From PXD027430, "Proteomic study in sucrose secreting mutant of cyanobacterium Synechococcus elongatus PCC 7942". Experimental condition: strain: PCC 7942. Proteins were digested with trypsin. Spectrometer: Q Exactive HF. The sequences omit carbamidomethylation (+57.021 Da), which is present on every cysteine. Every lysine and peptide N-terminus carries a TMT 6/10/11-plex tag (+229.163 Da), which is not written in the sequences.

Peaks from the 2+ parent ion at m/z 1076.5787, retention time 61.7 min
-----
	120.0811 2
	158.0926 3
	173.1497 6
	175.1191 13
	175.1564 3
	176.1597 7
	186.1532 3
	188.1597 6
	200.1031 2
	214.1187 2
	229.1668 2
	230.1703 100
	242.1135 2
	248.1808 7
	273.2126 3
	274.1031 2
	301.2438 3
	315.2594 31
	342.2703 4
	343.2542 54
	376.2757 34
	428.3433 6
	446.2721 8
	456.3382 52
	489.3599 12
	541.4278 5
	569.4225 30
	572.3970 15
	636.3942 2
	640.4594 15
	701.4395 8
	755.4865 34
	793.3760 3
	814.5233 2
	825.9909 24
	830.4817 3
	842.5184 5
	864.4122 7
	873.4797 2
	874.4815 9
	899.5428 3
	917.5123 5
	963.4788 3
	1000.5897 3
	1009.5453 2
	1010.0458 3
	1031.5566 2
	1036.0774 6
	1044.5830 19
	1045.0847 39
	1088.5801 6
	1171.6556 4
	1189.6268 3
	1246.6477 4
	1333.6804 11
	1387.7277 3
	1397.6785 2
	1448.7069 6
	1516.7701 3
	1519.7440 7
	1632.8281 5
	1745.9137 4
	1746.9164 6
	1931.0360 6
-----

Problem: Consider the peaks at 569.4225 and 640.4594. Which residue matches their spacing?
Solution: With a residue mass of 71.0371, alanine (A) matches the gap of 71.0369.

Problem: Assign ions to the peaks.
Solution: y1 = 376.2757, y2 = 489.3599, y3 = 636.3942, y11 = 1397.6785, b1 = 343.2542, b2 = 456.3382, b3 = 569.4225, b4 = 640.4594, b5 = 755.4865, b6 = 842.5184, b7 = 899.5428, b8 = 1000.5897, b10 = 1171.6556, b12 = 1387.7277, b13 = 1516.7701, y3-CH4SO = 572.3970, y4-CH4SO = 701.4395, y5-CH4SO = 830.4817, y6-CH4SO = 917.5123, y7-CH4SO = 1031.5566, y8-CH4SO = 1088.5801, y9-CH4SO = 1189.6268, y10-CH4SO = 1246.6477, y11-CH4SO = 1333.6804, y12-CH4SO = 1448.7069, y13-CH4SO = 1519.7440, y14-CH4SO = 1632.8281, y15-CH4SO = 1745.9137, a1 = 315.2594, a2 = 428.3433, a3 = 541.4278, a6 = 814.5233, precursor-CH4SO++ = 1044.5830, int ADS = 274.1031, tag ion = 230.1703, precursor-CH4SO++ isotope = 1045.0847, y15-CH4SO isotope = 1746.9164

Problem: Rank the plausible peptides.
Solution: ILLADSGTGNSEEM(ox)LK
How sure: high, 99%
Next best: nothing close

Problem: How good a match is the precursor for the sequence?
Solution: By calculation the m/z is 1076.5822, which means an error of -3.3 ppm.